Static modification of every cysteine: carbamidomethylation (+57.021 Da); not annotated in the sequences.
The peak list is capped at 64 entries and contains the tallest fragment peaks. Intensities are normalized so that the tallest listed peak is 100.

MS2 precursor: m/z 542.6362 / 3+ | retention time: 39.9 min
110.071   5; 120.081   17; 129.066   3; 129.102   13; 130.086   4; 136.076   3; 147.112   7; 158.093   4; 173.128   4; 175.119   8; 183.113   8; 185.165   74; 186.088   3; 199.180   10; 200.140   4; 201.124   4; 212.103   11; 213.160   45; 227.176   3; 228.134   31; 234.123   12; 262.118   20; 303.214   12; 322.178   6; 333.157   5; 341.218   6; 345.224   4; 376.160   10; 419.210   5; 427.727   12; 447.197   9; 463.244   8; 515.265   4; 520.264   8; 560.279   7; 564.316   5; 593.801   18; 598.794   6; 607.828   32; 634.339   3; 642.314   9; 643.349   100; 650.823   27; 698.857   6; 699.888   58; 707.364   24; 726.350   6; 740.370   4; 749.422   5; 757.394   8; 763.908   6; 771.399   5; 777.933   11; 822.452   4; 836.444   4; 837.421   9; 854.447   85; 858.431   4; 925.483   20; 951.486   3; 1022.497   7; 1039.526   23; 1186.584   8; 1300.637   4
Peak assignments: y1 = 175.119; y3 = 345.224; y7 = 771.399; y8 = 858.431; y10++ = 564.316; y11++ = 607.828; y12++ = 643.349; y13++ = 699.888; y14++ = 749.422; y15++ = 777.933; b2 = 129.066; b3 = 228.134; b4 = 341.218; y1-NH3 = 158.093; y12-H2O++ = 634.339; a3 = 200.140
Top hit: AGVLASLRSPEAEAVR (99%)
Modifications: none | Calculated mass: 1624.8897 Da | Mass error: -1.8 ppm | Backbone bonds with an ion: 10 of 15 | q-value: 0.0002 | Source protein: Spectrin beta chain (Sptbn4, Q8VIE5) | Organism: Mus musculus
Likely co-fragmented peptide: VLINFNAPNPQDRK/3 at m/z 542.63, with y1 = 147.112; b2 = 213.160; y2 = 303.214; y6 = 757.394; y7 = 854.447; y8 = 925.483; y9 = 1039.526; y11 = 1300.637

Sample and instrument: Species in the dataset: Homo sapiens and Mus musculus. The study asks what sacsin, the protein lost in the neurodegenerative ataxia ARSACS, does in neurons. Endogenous sacsin was immunoprecipitated from SH-SY5Y cells differentiated into neurons, with SACS knockout cells as the negative control, to find its interactors. Label-free proteomics compared cerebella of 5-month-old Sacs knockout and wild-type mice (3 each, each injected twice). Enzymatic digestion was performed using trypsin. Precursors were fragmented using HCD.